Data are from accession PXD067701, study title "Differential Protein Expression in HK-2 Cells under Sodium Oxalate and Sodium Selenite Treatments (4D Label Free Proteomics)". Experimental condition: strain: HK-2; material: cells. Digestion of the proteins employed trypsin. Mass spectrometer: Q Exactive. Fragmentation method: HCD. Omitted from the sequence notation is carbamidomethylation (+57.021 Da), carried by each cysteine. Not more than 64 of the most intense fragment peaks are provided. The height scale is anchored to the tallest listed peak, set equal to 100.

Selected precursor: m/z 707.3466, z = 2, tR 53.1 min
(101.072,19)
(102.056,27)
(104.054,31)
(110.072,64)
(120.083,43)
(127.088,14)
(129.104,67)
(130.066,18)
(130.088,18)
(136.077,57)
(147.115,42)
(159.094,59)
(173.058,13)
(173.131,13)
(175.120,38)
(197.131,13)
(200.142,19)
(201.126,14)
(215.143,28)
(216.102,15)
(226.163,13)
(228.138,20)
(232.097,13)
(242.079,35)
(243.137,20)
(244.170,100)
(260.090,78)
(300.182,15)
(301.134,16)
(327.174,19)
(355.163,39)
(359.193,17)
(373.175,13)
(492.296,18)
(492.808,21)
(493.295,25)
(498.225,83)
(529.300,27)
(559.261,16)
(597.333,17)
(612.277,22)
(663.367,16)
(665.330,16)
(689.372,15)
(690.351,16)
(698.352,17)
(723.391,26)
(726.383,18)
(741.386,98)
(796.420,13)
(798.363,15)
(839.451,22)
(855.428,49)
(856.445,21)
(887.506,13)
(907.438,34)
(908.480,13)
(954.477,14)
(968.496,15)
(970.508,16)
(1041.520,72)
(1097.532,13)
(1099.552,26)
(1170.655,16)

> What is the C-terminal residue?
Lysine, K.

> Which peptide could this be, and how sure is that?
DGSIWNPDGIDPK
Probability: 99%
Other candidates: none found

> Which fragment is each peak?
y(2) (244.170), y(7) (741.386), internal-PDGID (498.225), b(3) (260.090), y(9) (1041.520), y(1)-H2O (129.104), W immonium (159.094), y(8) (855.428), y(1) (147.115), b(4)-H2O (355.163), b(3)-H2O (242.079), y(5) (529.300), y(1)-NH3 (130.088), y(3) (359.193), b(5) (559.261), b(4) (373.175), a(3) (232.097), b(2) (173.058)

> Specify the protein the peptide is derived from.
Glutamate dehydrogenase 2, mitochondrial (GLUD2, P49448), residues 334 to 346; it is shared, with other genes numbering 1.

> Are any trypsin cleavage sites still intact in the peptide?
Missed sites: 0.